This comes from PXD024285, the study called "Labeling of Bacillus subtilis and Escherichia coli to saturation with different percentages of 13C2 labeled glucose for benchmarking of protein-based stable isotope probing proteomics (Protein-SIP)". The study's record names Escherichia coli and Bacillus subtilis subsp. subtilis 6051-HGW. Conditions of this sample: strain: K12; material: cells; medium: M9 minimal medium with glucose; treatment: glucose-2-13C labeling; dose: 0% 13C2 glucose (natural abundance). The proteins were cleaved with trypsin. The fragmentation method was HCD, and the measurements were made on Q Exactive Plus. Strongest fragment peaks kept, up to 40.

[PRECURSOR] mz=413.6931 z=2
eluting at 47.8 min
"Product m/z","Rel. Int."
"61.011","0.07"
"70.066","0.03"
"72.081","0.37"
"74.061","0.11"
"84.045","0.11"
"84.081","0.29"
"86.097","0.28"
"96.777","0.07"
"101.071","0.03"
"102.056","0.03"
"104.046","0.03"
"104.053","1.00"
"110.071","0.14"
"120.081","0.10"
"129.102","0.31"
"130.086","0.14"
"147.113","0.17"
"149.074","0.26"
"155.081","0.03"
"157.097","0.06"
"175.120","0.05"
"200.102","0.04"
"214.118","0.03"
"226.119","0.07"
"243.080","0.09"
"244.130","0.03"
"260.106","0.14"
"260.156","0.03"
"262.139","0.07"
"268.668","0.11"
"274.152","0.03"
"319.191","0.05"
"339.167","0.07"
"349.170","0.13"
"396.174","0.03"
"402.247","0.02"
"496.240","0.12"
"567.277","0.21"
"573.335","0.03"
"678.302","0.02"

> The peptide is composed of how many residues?
It has 7 residues.

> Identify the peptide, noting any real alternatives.
MQAFSDK [almost certain]

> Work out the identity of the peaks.
104.053 M immonium, 129.102 y1-H2O, 84.081 K-NH3 immonium, 567.277 y5, 147.113 y1, 130.086 y1-NH3, 260.106 b2, 349.170 y3, 496.240 y4, 84.045 Q-NH3 immonium, 120.081 F immonium, 243.080 b2-NH3, 339.167 y6-H2O²⁺, 262.139 y2, 200.102 int. QA, 101.071 Q immonium, 244.130 y2-H2O, 678.302 y6-NH3

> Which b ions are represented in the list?
b2.